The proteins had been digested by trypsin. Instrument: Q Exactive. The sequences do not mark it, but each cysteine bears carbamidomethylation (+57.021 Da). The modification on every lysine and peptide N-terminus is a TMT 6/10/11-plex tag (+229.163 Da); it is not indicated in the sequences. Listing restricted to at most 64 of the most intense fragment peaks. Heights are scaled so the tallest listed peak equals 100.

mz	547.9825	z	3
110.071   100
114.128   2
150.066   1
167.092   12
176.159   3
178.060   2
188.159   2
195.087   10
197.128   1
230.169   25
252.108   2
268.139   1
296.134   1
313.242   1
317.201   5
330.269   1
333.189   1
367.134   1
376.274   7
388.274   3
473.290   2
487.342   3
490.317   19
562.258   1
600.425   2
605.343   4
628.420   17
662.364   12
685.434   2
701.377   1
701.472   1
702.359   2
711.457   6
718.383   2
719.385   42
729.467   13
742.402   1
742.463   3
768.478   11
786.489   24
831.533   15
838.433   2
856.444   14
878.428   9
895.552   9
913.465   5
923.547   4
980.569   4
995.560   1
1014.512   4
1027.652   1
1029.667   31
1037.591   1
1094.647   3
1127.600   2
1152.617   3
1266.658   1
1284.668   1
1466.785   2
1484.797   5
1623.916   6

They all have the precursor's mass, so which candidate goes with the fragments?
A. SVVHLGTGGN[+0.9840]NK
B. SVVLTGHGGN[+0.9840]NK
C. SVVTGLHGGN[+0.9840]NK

It is B, SVVLTGHGGN[+0.9840]NK.

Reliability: firm
Interpreted peaks: 110.071 = imm(H), 167.092 = GH-CO internal, 195.087 = GH internal, 230.169 = whole tag, 252.108 = GHG internal, 296.134 = TGH internal, 317.201 = b1, 367.134 = HGGN[+0.9840] internal, 376.274 = y1, 388.274 = a2, 473.290 = y2-NH3, 487.342 = a3, 490.317 = y2, 600.425 = a4, 605.343 = y3, 628.420 = b4, 662.364 = y4, 701.472 = a5, 702.359 = y5-NH3, 711.457 = b5-H2O, 719.385 = y5, 729.467 = b5, 768.478 = b6-H2O, 786.489 = b6, 856.444 = y6, 895.552 = a7, 913.465 = y7, 923.547 = b7, 980.569 = b8, 1014.512 = y8, 1037.591 = b9, 1127.600 = y9, 1152.617 = b10, 1266.658 = b11